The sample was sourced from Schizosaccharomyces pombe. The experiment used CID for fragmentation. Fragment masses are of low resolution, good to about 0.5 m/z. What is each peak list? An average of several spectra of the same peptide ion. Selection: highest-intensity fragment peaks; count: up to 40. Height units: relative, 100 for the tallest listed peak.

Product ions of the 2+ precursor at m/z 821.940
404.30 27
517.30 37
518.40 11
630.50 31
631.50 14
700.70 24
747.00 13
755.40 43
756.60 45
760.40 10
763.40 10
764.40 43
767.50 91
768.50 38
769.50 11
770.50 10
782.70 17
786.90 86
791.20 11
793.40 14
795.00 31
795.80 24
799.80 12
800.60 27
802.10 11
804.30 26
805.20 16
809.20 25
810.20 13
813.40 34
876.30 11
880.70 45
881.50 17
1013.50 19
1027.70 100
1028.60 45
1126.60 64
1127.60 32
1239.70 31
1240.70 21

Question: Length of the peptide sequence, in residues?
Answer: Number of residues: 13.

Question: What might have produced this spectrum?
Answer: DQC[+57.0215]LVFLHILTQR
Certainty: 99%

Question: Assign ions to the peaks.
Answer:
y(5) 630.50
y(6) 767.50
y(7) 880.70
y(8) 1027.70
y(11)(2+) 700.70
y(12)(2+) 764.40
b(6) 763.40
b(7) 876.30
b(8) 1013.50
y(3) or b(3) 404.30
b(4) or y(4) 517.30
y(9) or b(9) 1126.60
y(10) or b(10) 1239.70
precursor-H2O(2+) 813.40
y(5) iso1 631.50
y(6) iso1 768.50
y(8) iso1 1028.60

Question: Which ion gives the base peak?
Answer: The peak at m/z 1027.70 comes from y(8), that is, the last 8 residues (FLHILTQR), charge 1+.

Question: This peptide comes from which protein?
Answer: Actin cytoskeleton-regulatory complex protein end3 (end3, Q9USZ7), residues 194 to 206.